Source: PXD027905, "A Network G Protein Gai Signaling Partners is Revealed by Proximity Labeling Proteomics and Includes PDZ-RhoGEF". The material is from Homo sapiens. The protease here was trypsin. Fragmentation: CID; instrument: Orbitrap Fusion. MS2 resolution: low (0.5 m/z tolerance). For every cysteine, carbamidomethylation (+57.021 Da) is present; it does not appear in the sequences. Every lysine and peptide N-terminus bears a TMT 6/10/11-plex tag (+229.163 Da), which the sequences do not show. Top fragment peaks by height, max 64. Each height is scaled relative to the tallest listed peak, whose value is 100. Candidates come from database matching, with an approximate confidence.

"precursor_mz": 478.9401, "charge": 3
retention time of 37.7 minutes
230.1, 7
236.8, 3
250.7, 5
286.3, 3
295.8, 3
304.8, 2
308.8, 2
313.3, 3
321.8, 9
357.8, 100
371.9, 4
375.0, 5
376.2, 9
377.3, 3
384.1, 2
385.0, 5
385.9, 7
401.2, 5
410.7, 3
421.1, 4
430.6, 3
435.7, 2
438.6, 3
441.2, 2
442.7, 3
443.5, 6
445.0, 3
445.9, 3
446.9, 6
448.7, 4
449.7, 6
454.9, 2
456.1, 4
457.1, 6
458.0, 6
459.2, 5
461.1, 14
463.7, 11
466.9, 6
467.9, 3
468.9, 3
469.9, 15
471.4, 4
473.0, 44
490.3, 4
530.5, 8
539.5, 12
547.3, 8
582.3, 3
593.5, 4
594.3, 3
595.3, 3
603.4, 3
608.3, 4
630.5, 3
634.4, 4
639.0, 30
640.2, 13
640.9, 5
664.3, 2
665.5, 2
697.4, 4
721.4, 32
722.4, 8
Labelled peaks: 376.2 -> y1; 490.3 -> y2; 547.3 -> y3; 634.4 -> y4; 721.4 -> y5; 357.8 -> b4(2+); 473.0 -> p-18(3+); 377.3 -> y1 isotope; 722.4 -> y5 isotope
Best candidate: RNVDSSGNK
Probability: 99%
Could also be: none
Formula: C53[13C]8H105N17[15N]2O20; Mass error: -0.5 ppm; Intensity explained: 42%; Neutral mass: 1433.798 Da